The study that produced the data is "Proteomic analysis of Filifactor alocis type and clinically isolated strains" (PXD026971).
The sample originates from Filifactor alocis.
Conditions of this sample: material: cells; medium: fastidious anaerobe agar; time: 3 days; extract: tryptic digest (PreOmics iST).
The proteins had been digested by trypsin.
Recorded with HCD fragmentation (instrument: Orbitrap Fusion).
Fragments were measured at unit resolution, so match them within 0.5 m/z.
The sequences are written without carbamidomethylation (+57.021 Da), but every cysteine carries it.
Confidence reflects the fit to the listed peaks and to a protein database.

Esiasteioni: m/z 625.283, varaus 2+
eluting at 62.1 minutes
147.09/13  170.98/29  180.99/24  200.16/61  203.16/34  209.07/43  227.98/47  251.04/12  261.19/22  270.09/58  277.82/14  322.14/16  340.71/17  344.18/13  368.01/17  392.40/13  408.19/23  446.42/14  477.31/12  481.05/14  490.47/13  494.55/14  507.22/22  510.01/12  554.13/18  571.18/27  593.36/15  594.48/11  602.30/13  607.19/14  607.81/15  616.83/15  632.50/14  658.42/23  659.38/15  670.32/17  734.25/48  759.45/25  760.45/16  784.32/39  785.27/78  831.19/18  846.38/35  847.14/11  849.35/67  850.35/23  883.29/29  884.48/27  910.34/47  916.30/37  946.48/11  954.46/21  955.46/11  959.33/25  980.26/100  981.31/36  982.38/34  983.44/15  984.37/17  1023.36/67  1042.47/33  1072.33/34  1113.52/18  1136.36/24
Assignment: LGVMDYYNM[+15.9949]K [99%]
PTMs: oxidation on M9; Elemental formula: C55H84N12O17S2; Share of listed intensity explained: 27%; Protein: Flotillin-like protein FloA (floA, D6GTG3); Location: 293-302; Taxon: Filifactor alocis; Order not shown by the fragments: N8-M9
Fragment ions: 147.09 -> y1; 170.98 -> b2; 270.09 -> b3; 408.19 -> y3; 554.13 -> y4-NH3; 571.18 -> y4; 734.25 -> y5; 849.35 -> y6; 850.35 -> y6 isotope; 980.26 -> y7; 981.31 -> y7 isotope; 1136.36 -> y9